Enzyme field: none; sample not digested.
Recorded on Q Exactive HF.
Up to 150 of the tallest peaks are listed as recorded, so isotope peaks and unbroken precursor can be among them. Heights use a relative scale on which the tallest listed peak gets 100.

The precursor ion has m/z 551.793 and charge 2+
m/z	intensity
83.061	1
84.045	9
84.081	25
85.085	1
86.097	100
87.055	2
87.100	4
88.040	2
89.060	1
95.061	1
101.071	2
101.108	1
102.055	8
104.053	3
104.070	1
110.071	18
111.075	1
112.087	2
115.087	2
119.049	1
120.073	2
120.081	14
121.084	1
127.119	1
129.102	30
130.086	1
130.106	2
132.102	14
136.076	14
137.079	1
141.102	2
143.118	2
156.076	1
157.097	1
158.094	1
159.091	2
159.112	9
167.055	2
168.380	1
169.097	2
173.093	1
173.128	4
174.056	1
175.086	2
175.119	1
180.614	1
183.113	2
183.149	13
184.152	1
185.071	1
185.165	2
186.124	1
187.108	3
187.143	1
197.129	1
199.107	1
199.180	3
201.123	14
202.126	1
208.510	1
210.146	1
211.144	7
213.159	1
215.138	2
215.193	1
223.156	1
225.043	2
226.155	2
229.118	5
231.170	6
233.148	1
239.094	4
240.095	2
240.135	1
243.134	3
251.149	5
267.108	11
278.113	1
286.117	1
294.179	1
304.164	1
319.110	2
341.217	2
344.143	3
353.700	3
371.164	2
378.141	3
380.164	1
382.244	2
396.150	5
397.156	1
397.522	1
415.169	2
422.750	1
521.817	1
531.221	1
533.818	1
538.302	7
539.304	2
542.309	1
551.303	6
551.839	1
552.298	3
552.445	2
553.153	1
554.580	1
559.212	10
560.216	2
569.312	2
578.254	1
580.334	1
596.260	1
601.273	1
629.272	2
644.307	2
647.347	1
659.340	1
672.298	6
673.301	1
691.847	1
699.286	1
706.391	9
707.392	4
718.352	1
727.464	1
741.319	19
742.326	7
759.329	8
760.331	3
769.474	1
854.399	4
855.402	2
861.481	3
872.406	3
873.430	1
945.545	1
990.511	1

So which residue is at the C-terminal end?
Leucine or isoleucine (L/I).

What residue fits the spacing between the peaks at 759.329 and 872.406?
The gap equals 113.077 and corresponds to leucine or isoleucine (L/I), which has a residue mass of 113.084.

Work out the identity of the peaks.
| m/z | ion |
|---|---|
| 132.102 | y1 |
| 231.170 | y2 |
| 267.108 | b2 |
| 396.150 | b3 |
| 559.212 | b4 |
| 672.298 | b5 |
| 759.329 | b6 |
| 380.164 | b6^2+ |
| 872.406 | b7 |
| 213.159 | y2-H2O |
| 378.141 | b3-H2O |
| 741.319 | b6-H2O |
| 371.164 | b6-H2O^2+ |
| 854.399 | b7-H2O |
| 531.221 | a4 |
| 644.307 | a5 |
| 173.128 | IS-CO internal |
| 183.113 | IS-H2O internal |
| 201.123 | IS internal |
| 84.045 | immonium E-H2O |
| 86.097 | immonium L/I |
| 102.055 | immonium E |
| 110.071 | immonium H |
| 136.076 | immonium Y |
| 87.100 | immonium L/I isotope |
| 111.075 | immonium H isotope |
| 137.079 | immonium Y isotope |
| 202.126 | IS internal isotope |
| 397.156 | b3 isotope |
| 560.216 | b4 isotope |
| 673.301 | b5 isotope |
| 742.326 | b6-H2O isotope |
| 760.331 | b6 isotope |
| 855.402 | b7-H2O isotope |

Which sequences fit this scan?
HEEYISLVL
Confidence: 99%

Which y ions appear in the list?
y1 and y2.

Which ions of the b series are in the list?
b2, b3, b4, b5, b6 and b7.